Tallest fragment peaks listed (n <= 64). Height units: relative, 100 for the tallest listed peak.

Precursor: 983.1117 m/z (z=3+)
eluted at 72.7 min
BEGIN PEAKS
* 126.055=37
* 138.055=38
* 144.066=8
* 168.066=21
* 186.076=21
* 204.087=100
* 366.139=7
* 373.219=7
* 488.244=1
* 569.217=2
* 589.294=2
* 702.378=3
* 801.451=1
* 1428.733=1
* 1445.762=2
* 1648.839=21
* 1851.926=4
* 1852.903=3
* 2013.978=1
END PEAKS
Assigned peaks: 373.219 -> y3 +PTR; 488.244 -> y4 +D; 589.294 -> y5 +T; 702.378 -> y6 +I; 801.451 -> y7 +V; 138.055 -> ox HexNAc fragment; 144.066 -> ox HexNAc fragment; 168.066 -> ox HexNAc-2H2O; 186.076 -> ox HexNAc-H2O; 204.087 -> ox HexNAc; 366.139 -> ox HexHexNAc; 1445.762 -> Y0; 1648.839 -> Y1; 1851.926 -> Y2; 2013.978 -> Y3
ID: AN(HexNAc5Hex3)STGTLVITDPTR
Confidence: 90%
Monoisotopic mass: 2946.3075 Da | Intensity explained: 85% | Backbone bonds with an ion: 5 of 13 | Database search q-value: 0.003 | Source protein: Contactin-1 (CNTN1, Q12860) | Neutral mass: 2946.313 Da

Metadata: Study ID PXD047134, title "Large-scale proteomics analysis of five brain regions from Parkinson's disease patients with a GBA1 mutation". Sample from Homo sapiens. The protease here was trypsin. Instrument and fragmentation method: Q Exactive HF, HCD.